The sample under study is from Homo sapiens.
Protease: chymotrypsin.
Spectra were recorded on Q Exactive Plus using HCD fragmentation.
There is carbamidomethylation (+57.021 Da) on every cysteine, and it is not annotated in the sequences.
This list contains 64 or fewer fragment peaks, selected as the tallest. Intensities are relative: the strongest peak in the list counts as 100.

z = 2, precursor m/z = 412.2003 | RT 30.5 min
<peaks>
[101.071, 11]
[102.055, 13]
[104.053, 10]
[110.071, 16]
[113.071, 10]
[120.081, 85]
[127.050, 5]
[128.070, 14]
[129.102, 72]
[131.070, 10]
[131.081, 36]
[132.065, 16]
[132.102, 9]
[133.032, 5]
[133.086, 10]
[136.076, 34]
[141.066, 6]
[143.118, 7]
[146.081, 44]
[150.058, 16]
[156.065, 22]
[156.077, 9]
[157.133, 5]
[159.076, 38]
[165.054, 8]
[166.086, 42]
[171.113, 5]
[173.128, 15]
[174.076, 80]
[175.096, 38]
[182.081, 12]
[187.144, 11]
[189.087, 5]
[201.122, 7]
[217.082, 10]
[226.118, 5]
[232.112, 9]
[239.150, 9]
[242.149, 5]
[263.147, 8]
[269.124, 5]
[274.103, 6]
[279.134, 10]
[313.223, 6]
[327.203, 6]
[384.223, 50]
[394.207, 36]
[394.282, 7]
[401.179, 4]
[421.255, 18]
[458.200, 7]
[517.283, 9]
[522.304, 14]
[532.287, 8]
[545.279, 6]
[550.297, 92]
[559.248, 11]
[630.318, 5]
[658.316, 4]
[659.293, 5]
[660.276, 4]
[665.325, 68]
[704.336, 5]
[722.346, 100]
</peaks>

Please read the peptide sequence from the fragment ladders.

In neutral form, the 2+ precursor at m/z 412.2003 has a mass of 822.386 Da.

The y-ion series, read from the C-terminus, with a start of 19.018 (water plus a proton):
y1 166.086: +147.068 = F
y3 421.255: +255.169 = a mass that would fit R + V
y4 550.297: +129.042 = E
y5 665.325: +115.028 = D
y6 722.346: +57.021 = G
From the last y ion up to MH+: 101.05 = T

b series read N-terminus first; origin at a proton (1.007):
b2 159.076: +158.069 = a mass that would fit A + S, or G + T
b3 274.103: +115.027 = D
b5 559.248: +285.145 = a mass that would fit E + R, or V + W
b6 658.316: +99.068 = V
(MH+ - H2O) less the final b ion: 147.07 = F

Joining the ladders at b 559.248 and y 421.255: 156.10 = R

Result: TGDERVF, 822.387 Da (calculated).

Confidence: near certain
Fragment annotation: 102.055 is imm(E), 120.081 is imm(F), 131.081 is a2, 141.066 is b2-H2O, 159.076 is b2, 166.086 is y1, 274.103 is b3, 401.179 is DER internal, 421.255 is y3, 458.200 is GDER internal, 532.287 is y4-H2O, 550.297 is y4, 559.248 is b5, 630.318 is a6, 658.316 is b6, 665.325 is y5, 704.336 is y6-H2O, 722.346 is y6